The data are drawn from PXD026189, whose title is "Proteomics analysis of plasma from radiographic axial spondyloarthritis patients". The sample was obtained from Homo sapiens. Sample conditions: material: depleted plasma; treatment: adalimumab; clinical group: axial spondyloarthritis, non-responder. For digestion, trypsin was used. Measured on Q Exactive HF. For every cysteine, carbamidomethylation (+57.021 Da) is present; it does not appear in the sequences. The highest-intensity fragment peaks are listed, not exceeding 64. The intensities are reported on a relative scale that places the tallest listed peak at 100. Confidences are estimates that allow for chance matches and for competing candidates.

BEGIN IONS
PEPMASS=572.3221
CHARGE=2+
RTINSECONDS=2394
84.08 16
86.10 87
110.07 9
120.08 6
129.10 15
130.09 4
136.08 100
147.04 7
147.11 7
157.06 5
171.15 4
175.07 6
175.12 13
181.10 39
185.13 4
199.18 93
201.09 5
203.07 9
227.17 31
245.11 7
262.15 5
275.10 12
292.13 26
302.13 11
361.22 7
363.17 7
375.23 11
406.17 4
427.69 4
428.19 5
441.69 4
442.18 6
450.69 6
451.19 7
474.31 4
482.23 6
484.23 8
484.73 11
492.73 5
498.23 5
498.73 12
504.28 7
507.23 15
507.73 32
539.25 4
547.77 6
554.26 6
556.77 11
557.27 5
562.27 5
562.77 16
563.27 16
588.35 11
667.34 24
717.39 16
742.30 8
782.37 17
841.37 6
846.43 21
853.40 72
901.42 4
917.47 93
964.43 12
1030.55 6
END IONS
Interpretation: IIAEENIVSR (firm, 99%)
Modified residues: none | Formula: C49H86N14O17 | Precursor error: +0.1 ppm | Explained intensity: 37% | Protein's organism: Homo sapiens | Precursor neutral mass: 1142.630 Da
Annotation: 86.10 immonium L/I; 175.12 y1; 199.18 a2; 227.17 b2; 262.15 y2; 361.22 y3; 474.31 y4; 588.35 y5; 717.39 y6; 846.43 y7; 917.47 y8; 1030.55 y9